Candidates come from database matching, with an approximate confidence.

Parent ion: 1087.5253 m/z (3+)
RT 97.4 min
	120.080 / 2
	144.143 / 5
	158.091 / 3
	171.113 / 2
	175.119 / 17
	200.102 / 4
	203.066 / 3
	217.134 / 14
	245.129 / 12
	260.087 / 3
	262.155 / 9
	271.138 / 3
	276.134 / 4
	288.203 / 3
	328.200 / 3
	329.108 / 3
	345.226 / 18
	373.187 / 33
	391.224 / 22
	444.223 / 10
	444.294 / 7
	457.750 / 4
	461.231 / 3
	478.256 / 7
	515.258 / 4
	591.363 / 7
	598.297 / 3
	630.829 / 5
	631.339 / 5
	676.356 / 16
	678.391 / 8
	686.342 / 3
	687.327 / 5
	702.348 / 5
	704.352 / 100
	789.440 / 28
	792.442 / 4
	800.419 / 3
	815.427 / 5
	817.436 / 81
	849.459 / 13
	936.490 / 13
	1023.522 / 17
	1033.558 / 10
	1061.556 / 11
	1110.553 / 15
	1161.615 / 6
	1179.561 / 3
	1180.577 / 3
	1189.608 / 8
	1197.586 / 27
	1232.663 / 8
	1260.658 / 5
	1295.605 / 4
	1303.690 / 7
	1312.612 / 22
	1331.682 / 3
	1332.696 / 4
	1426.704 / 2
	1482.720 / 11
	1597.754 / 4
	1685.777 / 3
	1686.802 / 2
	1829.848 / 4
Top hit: [Dimethyl:2H(4)]-RSDSPEIPFQAATGSSDGLDSSSSGNSFVGLR, highly likely, 90%
Modifications: a deuterated dimethyl label on the N-terminus | Molecular formula: C136H210[2H]4N40O53 | Monoisotopic mass: 3259.5531 Da | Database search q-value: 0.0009 | Measured neutral mass: 3259.554 Da | Residues whose order the peaks leave open: R1-D3, P5-E6, T13-S16, G18-L19
Ion assignments: {"704.352": "b6", "817.436": "b7", "373.187": "int. PFQ", "789.440": "a7", "1197.586": "y12", "391.224": "b3", "1312.612": "y13", "345.226": "y3", "175.119": "y1", "1023.522": "y10", "676.356": "a6", "1110.553": "y11", "217.134": "int. PF-CO", "849.459": "y8", "936.490": "y9", "245.129": "int. PF", "1061.556": "b9", "1482.720": "y15", "1033.558": "a9", "444.223": "int. PFQA", "1189.608": "b10", "1232.663": "a11", "678.391": "y6", "444.294": "y4", "1303.690": "a12", "478.256": "b4", "591.363": "y5", "1161.615": "a10", "1260.658": "b11", "687.327": "b6-NH3", "630.829": "b11^2", "515.258": "int. PFQAA", "1332.696": "b12 M+1", "457.750": "b8^2", "200.102": "int. QA", "792.442": "y7", "276.134": "int. FQ", "1597.754": "y16", "1331.682": "b12", "461.231": "b4-NH3", "288.203": "y2", "328.200": "y3-NH3", "686.342": "b6-H2O", "260.087": "int. SDG", "271.138": "int. QAA", "203.066": "int. SD", "158.091": "y1-NH3", "171.113": "int. GL", "120.080": "immonium F"}

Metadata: The sample was taken from Mus musculus. Sample details: strain: C57BL/6; material: primary cortical neurons (embryonic, 7 days in vitro); medium: neurobasal medium with B27; extract: N-terminal peptide enrichment (TAILS); fraction: fraction 2. The proteins had been digested by trypsin. The instrument was LTQ Orbitrap, and the fragmentation method was HCD.